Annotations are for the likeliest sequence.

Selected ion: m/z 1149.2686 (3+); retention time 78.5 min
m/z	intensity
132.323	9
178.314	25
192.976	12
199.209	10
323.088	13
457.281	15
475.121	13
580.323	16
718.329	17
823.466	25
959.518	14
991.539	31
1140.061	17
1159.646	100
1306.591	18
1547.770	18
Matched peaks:
457.281 → y4
823.466 → y8
991.539 → y10 +PA
1159.646 → y12 +PA
580.323 → y12++
Match: GATVTPSAVLNLTEQQYATGQGVPAPAPAPTPVNK, probability 60%

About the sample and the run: The study's record names Yarrowia lipolytica and Rhodotorula toruloides. The sample: strain: IFO0880; material: cells; method: label-free data-dependent acquisition, Orbitrap Fusion Lumos. Cleavage enzyme: trypsin. The method of fragmentation was HCD.